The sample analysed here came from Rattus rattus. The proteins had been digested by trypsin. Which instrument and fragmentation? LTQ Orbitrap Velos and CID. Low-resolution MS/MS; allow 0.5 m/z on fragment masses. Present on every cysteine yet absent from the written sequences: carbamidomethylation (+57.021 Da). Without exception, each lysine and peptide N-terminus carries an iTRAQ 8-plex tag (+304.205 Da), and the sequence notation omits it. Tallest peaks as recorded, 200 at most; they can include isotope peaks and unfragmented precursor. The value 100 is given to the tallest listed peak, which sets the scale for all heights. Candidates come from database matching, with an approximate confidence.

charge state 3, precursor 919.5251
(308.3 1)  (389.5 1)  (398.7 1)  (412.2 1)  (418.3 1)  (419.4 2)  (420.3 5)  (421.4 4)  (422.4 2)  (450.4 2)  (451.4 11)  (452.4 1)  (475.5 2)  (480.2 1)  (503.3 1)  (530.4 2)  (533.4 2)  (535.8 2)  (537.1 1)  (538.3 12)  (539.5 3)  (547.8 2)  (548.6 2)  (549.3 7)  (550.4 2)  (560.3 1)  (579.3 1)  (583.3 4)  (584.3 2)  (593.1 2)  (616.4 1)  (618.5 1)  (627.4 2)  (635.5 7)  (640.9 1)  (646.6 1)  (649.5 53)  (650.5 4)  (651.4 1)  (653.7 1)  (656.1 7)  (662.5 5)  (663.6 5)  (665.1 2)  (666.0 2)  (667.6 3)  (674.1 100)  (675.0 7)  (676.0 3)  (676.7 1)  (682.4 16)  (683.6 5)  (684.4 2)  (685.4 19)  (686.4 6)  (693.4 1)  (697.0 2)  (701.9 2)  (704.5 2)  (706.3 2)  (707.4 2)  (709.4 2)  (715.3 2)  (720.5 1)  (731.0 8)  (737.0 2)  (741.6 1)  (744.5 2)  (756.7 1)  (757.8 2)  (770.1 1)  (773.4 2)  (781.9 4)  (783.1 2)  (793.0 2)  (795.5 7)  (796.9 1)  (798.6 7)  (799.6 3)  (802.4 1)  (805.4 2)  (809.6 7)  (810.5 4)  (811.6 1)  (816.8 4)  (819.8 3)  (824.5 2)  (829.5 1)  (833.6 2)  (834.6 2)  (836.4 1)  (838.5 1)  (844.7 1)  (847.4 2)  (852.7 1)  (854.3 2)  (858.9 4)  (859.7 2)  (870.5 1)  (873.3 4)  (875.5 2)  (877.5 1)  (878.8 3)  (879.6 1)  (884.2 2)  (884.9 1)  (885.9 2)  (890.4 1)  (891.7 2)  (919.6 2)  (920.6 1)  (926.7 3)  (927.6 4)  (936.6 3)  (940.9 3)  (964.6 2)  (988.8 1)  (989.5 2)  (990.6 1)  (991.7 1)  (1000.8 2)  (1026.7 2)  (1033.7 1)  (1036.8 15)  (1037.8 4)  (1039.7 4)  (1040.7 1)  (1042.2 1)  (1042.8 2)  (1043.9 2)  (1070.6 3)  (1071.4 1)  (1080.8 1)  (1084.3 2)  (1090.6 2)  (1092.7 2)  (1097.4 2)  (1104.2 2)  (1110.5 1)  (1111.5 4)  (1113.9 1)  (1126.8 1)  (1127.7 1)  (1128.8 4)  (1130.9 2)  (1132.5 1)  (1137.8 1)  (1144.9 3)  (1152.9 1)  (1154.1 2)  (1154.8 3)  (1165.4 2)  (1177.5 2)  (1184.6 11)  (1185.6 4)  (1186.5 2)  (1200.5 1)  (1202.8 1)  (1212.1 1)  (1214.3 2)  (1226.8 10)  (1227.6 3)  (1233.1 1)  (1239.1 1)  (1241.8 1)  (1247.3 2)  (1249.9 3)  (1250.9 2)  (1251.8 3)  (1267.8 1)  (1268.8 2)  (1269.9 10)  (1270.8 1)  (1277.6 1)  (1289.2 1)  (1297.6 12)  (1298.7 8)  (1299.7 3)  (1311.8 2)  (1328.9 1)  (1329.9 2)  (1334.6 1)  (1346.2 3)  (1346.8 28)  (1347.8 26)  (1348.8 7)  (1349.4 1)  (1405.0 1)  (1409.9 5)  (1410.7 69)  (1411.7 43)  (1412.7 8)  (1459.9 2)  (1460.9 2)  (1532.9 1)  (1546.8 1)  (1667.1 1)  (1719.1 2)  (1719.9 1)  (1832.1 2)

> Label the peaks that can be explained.
y1 +K at 451.4 | y2 +S at 538.3 | y3 +F at 685.4 | y4 +L at 798.6 | y5 +Q at 926.7 | y6 +L at 1039.7 | y8 +PL at 1249.9 | y9 +P at 1346.8 | y9++ at 674.1 | b1 +D at 420.3 | b2 +Y at 583.3 | b3 +V at 682.4 | b4 +L at 795.5 | b6 +DC at 1070.6 | b7 +N at 1184.6 | b8 +I at 1297.6 | b8++ at 649.5 | b9 +L at 1410.7 | b15++ at 1036.8 | b9-H2O++ at 697.0 | y1 isotope at 452.4 | y2 isotope at 539.5 | b2 isotope at 584.3 | b3 isotope at 683.6 | y3 isotope at 686.4 | y4 isotope at 799.6 | y6 isotope at 1040.7 | b6 isotope at 1071.4 | b7 isotope at 1185.6 | y8 isotope at 1250.9 | b8 isotope at 1298.7 | y9 isotope at 1347.8 | b9 isotope at 1411.7

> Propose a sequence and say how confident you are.
1. DYVLDCNILPPLLQLFSK (prob. 99%)

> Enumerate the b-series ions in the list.
b1, b2, b3, b4, b6, b7, b8, b9 and b15.

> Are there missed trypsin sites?
The peptide contains none.

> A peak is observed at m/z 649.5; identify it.
At m/z 649.5: b8++, corresponding to the first 8 residues (DYVLDCNI), charge 2+.